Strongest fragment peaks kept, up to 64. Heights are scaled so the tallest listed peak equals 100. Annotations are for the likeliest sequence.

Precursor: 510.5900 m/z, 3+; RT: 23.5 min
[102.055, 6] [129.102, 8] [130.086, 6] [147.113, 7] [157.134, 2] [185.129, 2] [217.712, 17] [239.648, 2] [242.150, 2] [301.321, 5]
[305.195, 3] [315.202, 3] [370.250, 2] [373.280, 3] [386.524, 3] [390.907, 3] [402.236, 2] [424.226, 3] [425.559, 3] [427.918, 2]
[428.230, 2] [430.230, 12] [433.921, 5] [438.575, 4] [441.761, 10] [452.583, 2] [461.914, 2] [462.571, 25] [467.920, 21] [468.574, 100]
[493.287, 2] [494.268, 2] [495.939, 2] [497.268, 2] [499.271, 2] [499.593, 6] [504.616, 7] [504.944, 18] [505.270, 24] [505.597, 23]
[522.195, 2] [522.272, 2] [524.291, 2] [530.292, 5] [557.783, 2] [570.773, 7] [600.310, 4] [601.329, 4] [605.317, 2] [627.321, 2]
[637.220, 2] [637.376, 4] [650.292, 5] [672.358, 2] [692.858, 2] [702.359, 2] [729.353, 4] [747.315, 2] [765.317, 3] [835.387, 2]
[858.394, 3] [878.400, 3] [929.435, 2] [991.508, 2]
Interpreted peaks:
y1 +K 147.113
y3 +PA 315.202
y4 +S 402.236
y6 +GA 530.292
y7 +A 601.329
b4 428.230
b6 +TA 600.310
b7 +E 729.353
b8 +E 858.394
b9 +A 929.435
y1-18 129.102
y1-17 130.086
imm E 102.055
Proposed peptides:
1. RGDVTAEEAAGASPAK: very likely
Theoretical neutral mass: 1528.7481 Da | Precursor error: +0.0 ppm | Matched intensity: 13% | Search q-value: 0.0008 | Source protein: MARCKS-related protein (Marcksl1, P28667) | Protein's organism: Mus musculus | Precursor neutral mass: 1528.748 Da | Cleavage: one end was not made by the enzyme

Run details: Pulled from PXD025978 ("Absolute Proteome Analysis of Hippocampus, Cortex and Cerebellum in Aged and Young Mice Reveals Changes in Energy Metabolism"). Taxon: Mus musculus. The sample: strain: C57BL/10J; extract: SDS lysate, MED FASP LysC and trypsin digest. The proteins had been digested by trypsin. The fragmentation method was HCD, and the measurements were made on Q Exactive HF.